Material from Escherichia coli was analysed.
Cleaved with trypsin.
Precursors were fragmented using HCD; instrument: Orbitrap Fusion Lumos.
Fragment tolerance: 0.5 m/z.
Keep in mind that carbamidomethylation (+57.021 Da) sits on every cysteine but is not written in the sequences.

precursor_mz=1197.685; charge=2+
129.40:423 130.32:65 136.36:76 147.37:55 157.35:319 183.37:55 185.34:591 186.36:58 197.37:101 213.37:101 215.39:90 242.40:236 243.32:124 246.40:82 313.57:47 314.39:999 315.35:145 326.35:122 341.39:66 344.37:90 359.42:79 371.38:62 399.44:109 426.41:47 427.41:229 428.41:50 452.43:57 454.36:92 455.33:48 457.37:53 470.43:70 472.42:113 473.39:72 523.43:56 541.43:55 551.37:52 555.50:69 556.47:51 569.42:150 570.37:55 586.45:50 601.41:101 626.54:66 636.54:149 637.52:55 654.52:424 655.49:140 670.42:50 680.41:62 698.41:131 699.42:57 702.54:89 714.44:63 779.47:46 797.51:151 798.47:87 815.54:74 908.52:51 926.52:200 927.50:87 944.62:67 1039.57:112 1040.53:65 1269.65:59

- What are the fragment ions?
  y1 +K (147.37), y2 +V (246.40), y3 +L (359.42), y4 +I (472.42), y5 +E (601.41), y6 +T (702.54), y7 +I (815.54), y8 +E (944.62), b2 +AI (185.34), b3 +E (314.39), b4 +I (427.41), b5 +K (555.50), b6 +V (654.52), y1-H2O (129.40), y3-H2O (341.39), y4-H2O (454.36), y7-H2O (797.51), b6-H2O (636.54), a2 (157.35), a4 (399.44), a6 (626.54), b4 M+1 (428.41), b6 M+1 (655.49), y7-H2O M+1 (798.47)

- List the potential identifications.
  AIEIKVPDIGADEVEITEILVK (0.90)

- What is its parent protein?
  Dihydrolipoyllysine-residue acetyltransferase component of pyruvate dehydrogenase complex (aceF, P06959), residues 2 to 23.